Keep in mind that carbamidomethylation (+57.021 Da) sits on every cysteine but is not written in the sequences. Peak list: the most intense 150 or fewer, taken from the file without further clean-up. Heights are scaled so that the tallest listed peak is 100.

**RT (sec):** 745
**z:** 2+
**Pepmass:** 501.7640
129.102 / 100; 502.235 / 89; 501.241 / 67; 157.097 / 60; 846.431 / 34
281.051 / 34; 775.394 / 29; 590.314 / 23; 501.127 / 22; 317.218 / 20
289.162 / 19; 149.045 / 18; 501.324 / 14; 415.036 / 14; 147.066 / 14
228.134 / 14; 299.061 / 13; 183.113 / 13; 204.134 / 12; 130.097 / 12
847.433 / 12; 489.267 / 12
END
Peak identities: 129.102 a2+; 157.097 b2+; 204.134 y2+; 228.134 b3+; 317.218 y3+; 489.267 y5+; 590.314 y6+; 775.394 y8+; 846.431 y9+; 847.433 y9+ 13C
Sequences that fit:
  GVAGQTGDLGK (confidence 0.99)
Molecular formula: C41H71N13O16; Precursor error: -0.7 ppm; Matched intensity: 49%; Bonds covered: 6 of 10; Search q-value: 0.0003; Order taken from the database: G1-V2, G4-Q5, G7-D8, G10-K11

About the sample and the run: Metaproteomic analysis of biological traces recovered from historical garments to identify proteins from humans, microbes and other organisms. Thirteen textile samples were analysed. Experimental condition: material: biological traces on historical clothing; extract: SDS-PAGE single band, trypsin digest. The enzyme used for digestion was trypsin. Tandem mass spectra were obtained on Orbitrap Astral.